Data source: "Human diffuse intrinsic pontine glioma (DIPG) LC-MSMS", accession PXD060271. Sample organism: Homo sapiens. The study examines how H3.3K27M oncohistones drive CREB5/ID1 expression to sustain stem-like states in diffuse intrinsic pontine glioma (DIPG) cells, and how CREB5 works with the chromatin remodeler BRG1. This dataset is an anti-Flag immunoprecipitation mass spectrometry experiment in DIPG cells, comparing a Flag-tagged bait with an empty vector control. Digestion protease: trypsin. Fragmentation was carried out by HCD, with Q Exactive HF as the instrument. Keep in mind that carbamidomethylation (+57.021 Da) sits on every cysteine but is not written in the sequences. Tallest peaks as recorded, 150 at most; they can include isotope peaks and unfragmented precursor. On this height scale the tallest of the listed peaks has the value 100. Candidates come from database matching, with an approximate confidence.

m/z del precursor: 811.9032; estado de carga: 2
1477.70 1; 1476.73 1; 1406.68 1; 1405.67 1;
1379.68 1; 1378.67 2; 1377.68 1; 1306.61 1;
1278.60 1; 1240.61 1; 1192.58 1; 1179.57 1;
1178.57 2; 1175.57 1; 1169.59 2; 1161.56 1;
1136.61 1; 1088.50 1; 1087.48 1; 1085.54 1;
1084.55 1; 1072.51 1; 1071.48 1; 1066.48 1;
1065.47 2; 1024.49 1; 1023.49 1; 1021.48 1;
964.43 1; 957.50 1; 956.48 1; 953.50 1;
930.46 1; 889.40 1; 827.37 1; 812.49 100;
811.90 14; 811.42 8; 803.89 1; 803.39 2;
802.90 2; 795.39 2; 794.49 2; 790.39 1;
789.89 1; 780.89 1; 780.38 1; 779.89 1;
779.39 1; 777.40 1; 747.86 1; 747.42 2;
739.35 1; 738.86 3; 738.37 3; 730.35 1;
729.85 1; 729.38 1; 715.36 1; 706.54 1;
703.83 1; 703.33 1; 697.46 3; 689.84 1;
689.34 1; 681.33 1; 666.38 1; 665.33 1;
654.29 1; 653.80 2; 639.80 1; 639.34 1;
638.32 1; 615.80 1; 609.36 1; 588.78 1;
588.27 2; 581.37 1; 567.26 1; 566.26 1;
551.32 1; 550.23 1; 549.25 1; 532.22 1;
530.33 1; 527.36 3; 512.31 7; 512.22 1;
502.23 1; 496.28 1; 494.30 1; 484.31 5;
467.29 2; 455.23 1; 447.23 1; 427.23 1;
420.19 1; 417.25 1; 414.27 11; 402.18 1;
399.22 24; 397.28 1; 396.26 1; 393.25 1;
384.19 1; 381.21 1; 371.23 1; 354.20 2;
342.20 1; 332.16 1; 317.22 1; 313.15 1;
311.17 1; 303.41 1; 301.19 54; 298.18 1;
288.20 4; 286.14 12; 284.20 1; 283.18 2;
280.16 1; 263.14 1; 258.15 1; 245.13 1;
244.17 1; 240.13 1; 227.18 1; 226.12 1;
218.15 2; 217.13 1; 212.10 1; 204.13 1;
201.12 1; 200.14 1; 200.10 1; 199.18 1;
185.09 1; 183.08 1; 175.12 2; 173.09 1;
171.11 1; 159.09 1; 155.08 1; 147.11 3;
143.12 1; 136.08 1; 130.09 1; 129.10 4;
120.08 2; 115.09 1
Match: FPSLLTHNENMVAK with a sodium ion in place of a proton (+21.982 Da); the site is not settled
Reliability: highly likely, 90%
Protein: Large ribosomal subunit protein uL1 (RPL10A, P62906) | Protein positions: 134-147 | Taxon: Homo sapiens | Observed mass: 1621.792 Da
Annotation: {"147.11": "y1", "218.15": "y2", "317.22": "y3", "827.37": "y7", "964.43": "y8", "1065.47": "y9", "1178.57": "y10", "1378.67": "y12", "689.84": "y12²⁺", "738.37": "y13²⁺", "245.13": "b2", "332.16": "b3", "588.27": "b10²⁺", "1306.61": "b11", "653.80": "b11²⁺", "1405.67": "b12", "703.33": "b12²⁺", "129.10": "y1-H2O", "130.09": "y1-NH3", "200.14": "y2-H2O", "201.12": "y2-NH3", "681.33": "y12-NH3²⁺", "427.23": "b4-H2O", "447.23": "b8-NH3²⁺", "729.85": "b13-H2O²⁺", "217.13": "a2", "1278.60": "a11", "802.90": "parent-H2O²⁺", "811.90": "parent²⁺", "120.08": "imm F", "588.78": "b10²⁺ M+1", "654.29": "b11²⁺ M+1", "703.83": "b12²⁺ M+1", "730.35": "b13-H2O²⁺ M+1", "738.86": "y13²⁺ M+1", "803.39": "parent-H2O²⁺ M+1", "803.89": "parent-H2O²⁺ M+2", "1066.48": "y9 M+1", "1179.57": "y10 M+1", "1379.68": "y12 M+1", "1406.68": "b12 M+1"}